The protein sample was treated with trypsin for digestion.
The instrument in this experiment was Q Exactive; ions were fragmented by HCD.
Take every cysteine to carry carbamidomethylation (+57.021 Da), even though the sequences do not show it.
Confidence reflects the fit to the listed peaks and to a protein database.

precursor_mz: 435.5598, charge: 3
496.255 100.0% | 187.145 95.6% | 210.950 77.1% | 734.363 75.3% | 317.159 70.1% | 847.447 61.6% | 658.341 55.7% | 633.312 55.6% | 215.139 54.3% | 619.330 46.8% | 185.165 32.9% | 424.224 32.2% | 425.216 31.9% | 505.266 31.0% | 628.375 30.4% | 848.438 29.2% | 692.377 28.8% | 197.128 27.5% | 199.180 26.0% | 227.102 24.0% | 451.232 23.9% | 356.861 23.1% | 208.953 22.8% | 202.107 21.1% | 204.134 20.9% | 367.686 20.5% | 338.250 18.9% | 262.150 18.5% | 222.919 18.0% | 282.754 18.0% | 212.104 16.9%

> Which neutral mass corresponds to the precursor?
With 1.00728 as the proton mass, (m/z − 1.00728) × 3 = 1303.658 Da.

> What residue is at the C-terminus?
Arginine (R)

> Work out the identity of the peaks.
y(2) +SR	262.150
y(3) +Y	425.216
y(4) +A	496.255
y(5) +H	633.312
y(5)²⁺	317.159
y(6) +T	734.363
y(6)²⁺	367.686
y(7) +L	847.447
y(7)²⁺	424.224

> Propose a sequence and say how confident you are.
- DGATILTHAYSR (99%)